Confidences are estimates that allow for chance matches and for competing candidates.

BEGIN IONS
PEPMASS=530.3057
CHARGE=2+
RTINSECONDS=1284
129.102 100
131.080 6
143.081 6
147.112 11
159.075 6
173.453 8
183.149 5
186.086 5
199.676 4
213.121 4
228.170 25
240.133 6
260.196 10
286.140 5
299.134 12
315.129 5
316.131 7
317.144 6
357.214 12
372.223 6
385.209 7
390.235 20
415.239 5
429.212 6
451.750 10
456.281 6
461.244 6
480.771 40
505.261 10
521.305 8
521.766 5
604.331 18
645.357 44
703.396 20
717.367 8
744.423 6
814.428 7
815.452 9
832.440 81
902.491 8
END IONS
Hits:
  VKEVVDGK(cm)K | fair, 75%
Measured neutral mass: 1058.597 Da
Peaks accounted for:
129.102  y1-H2O
832.440  y7
480.771  y8^2+
228.170  b2
703.396  y6
390.235  y3
604.331  y5
357.214  b3
147.112  y1
505.261  y4
521.305  p-H2O^2+
814.428  y7-H2O
372.223  y3-H2O
456.281  b4

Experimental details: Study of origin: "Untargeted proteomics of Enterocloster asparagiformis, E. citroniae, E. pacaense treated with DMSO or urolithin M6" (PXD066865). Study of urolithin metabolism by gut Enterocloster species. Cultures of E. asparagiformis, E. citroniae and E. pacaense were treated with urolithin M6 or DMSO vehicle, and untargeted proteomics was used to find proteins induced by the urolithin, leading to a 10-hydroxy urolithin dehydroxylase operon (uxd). Sample details: material: cell lysate; treatment: vehicle (DMSO); time: 4 h. Digestion was done with trypsin. Instrument | Orbitrap Fusion.